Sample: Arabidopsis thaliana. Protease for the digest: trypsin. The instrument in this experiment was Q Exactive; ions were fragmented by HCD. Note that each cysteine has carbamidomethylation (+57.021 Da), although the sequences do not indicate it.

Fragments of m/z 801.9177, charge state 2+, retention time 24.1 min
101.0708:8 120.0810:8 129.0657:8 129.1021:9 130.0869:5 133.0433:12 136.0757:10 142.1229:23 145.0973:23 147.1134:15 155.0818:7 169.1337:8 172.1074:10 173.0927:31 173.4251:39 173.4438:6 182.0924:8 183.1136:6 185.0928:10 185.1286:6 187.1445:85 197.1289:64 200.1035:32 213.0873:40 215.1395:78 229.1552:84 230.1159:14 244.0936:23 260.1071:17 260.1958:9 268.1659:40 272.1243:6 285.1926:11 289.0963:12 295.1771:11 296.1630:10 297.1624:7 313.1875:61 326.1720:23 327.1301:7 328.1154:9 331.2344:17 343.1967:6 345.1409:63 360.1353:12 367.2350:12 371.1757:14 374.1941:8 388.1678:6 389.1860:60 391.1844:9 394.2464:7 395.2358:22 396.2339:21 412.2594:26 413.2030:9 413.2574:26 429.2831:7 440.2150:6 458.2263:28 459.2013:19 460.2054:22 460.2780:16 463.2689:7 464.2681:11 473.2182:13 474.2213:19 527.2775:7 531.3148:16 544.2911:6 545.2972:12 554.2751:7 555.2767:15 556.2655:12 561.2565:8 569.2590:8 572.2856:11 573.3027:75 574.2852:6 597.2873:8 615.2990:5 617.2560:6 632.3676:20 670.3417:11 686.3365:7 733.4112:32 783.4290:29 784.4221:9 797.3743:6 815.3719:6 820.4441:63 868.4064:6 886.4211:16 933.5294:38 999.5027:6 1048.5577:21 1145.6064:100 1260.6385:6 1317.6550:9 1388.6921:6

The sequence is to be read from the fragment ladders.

Given a precursor m/z of 801.9177 and a charge of 2+, the neutral mass equals 1601.821 Da.

y ladder, starting at 19.018 for water plus a proton, read from the C-terminus:
y1 147.1134: +128.0956 = K
y2 260.1958: +113.0824 = L/I
y3 331.2344: +71.0386 = A
y4 460.2780: +129.0436 = E
y5 531.3148: +71.0368 = A
y6 632.3676: +101.0528 = T
y7 733.4112: +101.0436 = T
y8 820.4441: +87.0329 = S
y9 933.5294: +113.0853 = L/I
y10 1048.5577: +115.0283 = D
y11 1145.6064: +97.0487 = P
y12 1260.6385: +115.0321 = D
y13 1317.6550: +57.0165 = G
y14 1388.6921: +71.0371 = A
Spacing between the final y ion and MH+: 214.14 = perhaps L/I + T (order unknown)

With a proton (1.007) as the starting point, the b ladder from the N-terminus reads:
b2 215.1395: +214.1322 = perhaps L/I + T (order unknown)
b 343.1967: +128.0572 = perhaps Q, or A + G (order unknown)
b 458.2263: +115.0296 = D
b 555.2767: +97.0504 = P

The steps fix {214.1322}AGDPDLSTTAEALK, where a mass stands for residues that they leave open. L = Leu or Ile.

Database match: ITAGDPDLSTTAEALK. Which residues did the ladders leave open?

- IT: calculated 214.132, observed 214.1322
Peptide mass: 1601.815 Da (calculated).

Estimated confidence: high
Peak annotations:
y1-H2O 129.1021
y1-NH3 130.0869
y1 147.1134
a2 187.1445
b2-H2O 197.1289
b2 215.1395
int. TAG 230.1159
int. AGD 244.0936
y2 260.1958
b3-H2O 268.1659
int. AEA 272.1243
int. PDL 326.1720
int. DPD 328.1154
y3 331.2344
b4 343.1967
int. TAGD 345.1409
int. PDLS 413.2030
b5-H2O 440.2150
b5 458.2263
y4 460.2780
y5 531.3148
b6 555.2767
y11++ 573.3027
int. PDLSTT 615.2990
y6 632.3676
y14-NH3++ 686.3365
y7 733.4112
y8 820.4441
y9 933.5294
y10 1048.5577
y11 1145.6064
y12 1260.6385
y13 1317.6550
y14 1388.6921